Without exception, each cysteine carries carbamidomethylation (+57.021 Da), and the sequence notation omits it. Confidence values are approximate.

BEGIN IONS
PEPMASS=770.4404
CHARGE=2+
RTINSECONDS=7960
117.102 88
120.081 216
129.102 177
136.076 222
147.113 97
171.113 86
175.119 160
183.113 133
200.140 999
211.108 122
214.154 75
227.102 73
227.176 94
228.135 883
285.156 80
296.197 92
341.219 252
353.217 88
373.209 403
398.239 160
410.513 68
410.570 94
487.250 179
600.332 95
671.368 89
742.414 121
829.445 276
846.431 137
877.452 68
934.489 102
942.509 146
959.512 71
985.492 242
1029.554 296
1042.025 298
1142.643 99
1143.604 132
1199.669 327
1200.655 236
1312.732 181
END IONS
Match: NILGLSLSAALNPEK (almost certain)
PTMs: none
Mass error: -0.4 ppm
Backbone bonds with an ion: 12 of 14
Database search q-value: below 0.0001
Observed mass: 1538.866 Da
Order not fixed by the main ion series: N1-I2, P13-E14
Assigned peaks: 147.113: y1; 373.209: y3; 487.250: y4; 600.332: y5; 671.368: y6; 742.414: y7; 829.445: y8; 942.509: y9; 1029.554: y10; 1142.643: y11; 1199.669: y12; 1312.732: y13; 228.135: b2; 341.219: b3; 398.239: b4; 129.102: y1-H2O; 211.108: b2-NH3; 200.140: a2; 171.113: internal LG; 227.102: internal PE; 227.176: internal IL

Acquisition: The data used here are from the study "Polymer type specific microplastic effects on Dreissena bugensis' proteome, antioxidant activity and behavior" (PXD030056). The origin of the sample is Dreissena rostriformis bugensis. The sample: material: digestive gland. The proteins underwent trypsin digestion. Spectrometer: Q Exactive HF-X.